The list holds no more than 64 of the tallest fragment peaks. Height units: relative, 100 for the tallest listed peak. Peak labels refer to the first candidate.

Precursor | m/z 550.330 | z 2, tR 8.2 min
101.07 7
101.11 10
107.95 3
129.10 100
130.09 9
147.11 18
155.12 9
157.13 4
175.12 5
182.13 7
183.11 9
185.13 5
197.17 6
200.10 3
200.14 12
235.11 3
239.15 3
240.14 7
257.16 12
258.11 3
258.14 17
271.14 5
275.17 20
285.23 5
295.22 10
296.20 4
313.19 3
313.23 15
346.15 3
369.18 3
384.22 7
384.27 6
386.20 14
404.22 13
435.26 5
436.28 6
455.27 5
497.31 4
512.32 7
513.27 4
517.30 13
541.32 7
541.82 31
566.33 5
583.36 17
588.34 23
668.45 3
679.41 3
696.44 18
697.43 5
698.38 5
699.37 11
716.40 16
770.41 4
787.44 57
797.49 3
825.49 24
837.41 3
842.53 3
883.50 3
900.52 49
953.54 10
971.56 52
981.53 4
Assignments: y1 (147.11); y2 (275.17); y3 (404.22); y4 (517.30); y5 (588.34); y6 (716.40); y7 (787.44); y8 (900.52); y9 (971.56); b2 (200.14); b3 (313.23); b5 (512.32); b6 (583.36); b7 (696.44); b8 (825.49); b9 (953.54); y1-18 (129.10); y1-17 (130.09); y2-18 (257.16); y2-17 (258.14); y3-18 (386.20); y6-18 (698.38); y6-17 (699.37); y7-17 (770.41); y8-17 (883.50); b2-18 (182.13); b2-17 (183.11); b3-18 (295.22); b3-17 (296.20); b6-17 (566.33); b7-17 (679.41); a1 (101.11); a3 (285.23); a7 (668.45); a8 (797.49); p-18^2+ (541.32); p-17^2+ (541.82); int(AI-28) (157.13); int(AI) (185.13); int(AQ) (200.10); int(EQ) (258.11); int(AQA) (271.14); int(IAQ) (313.19); int(AIAQ) (384.22); imm. Q (101.07)
First choice: KAIAQAIEQK (prob. 99%)
Mods: none
Calculated mass: 1098.6397 Da
Share of listed intensity explained: 89%
Bonds covered: 9 of 9
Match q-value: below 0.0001
Source protein: Pterin binding enzyme (DEACI_0769, A0A8S0Y358)
Protein positions: 13-22
Taxon: Acididesulfobacillus acetoxydans
Observed mass: 1098.645 Da
Order not fixed by the main ion series: none

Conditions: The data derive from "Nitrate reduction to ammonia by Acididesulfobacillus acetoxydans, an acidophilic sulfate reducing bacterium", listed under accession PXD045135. Derived from Acididesulfobacillus acetoxydans. The sample: strain: DSM 29876; material: cells; medium: anoxic basal medium with glycerol and yeast extract; time: mid-exponential phase; treatment: sulfate as electron acceptor (20 mM sulfate). enzyme=trypsin. How were the spectra acquired? On Orbitrap Exploris 480, using HCD.